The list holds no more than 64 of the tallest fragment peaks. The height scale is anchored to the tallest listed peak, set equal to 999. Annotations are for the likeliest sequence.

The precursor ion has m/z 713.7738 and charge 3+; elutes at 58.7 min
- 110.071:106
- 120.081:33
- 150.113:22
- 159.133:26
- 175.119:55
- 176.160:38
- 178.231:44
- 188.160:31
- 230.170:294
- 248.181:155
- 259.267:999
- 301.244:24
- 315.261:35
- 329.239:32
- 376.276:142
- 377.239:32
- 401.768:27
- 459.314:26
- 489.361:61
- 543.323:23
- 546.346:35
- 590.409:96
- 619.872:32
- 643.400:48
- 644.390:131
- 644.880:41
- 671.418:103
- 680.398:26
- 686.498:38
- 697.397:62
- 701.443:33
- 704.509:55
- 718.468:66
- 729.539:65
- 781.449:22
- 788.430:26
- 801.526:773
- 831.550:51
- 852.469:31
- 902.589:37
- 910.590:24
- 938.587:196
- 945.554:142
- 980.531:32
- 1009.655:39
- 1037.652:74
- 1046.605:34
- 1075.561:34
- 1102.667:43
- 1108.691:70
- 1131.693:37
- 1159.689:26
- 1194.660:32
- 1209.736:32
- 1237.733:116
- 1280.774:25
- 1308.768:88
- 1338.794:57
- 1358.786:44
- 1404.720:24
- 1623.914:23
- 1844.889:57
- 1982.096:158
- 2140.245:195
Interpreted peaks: 376.276 is y1 +K[TMT6plex]; 489.361 is y2 +L; 590.409 is y3 +T; 718.468 is y4 +Q; 831.550 is y5 +L; 902.589 is y6 +A; 1102.667 is y8 +AE; 1338.794 is y10 +HV; 329.239 is b1 +[TMT6plex]-V; 686.498 is b2 +K[TMT6plex]; 801.526 is b3 +D; 938.587 is b4 +H; 1037.652 is b5 +V; 1108.691 is b6 +A; 1237.733 is b7 +E; 1308.768 is b8 +A; 701.443 is y4-NH3; 543.323 is y8-NH3^2; 301.244 is a1; 910.590 is a4; 1009.655 is a5; 1209.736 is a7; 1280.774 is a8; 110.071 is imm. H; 230.170 is intact tag
Possible sequences:
* [TMT6plex]-VK[TMT6plex]DHVAEALQTLK[TMT6plex] | 99%
Modified residues: a TMT 6/10/11-plex tag on the N-terminus, a TMT 6/10/11-plex tag on K2 and a TMT 6/10/11-plex tag on K13 | Molecular formula: C88[13C]12H170N21[15N]3O26 | Theoretical neutral mass: 2138.3032 Da | Explained intensity: 45% | Backbone bonds with an ion: 12 of 12 | Source protein: Peroxiredoxin Bcp (ygaF, Q796Y8) | Protein's organism: Bacillus subtilis | Order not fixed by the main ion series: none
Likely interfering peptide: [TMT6plex]-GWK[TMT6plex]DTIQAHAGEVLR [z=3] - 175.119 is y1; 852.469 is y8; 945.554 is b4; 980.531 is y9; 1046.605 is b5; 1159.689 is b6; 1194.660 is y11; 1358.786 is b8; 1623.914 is b11

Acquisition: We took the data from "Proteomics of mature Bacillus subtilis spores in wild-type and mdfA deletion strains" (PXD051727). The sample under study is from Bacillus subtilis PY79. Recorded for this sample: strain: PY79; material: mature spores; extract: high pH reversed-phase peptide fraction; fraction: 6. Protein digestion was performed with trypsin. What were the spectra measured on? Orbitrap Fusion.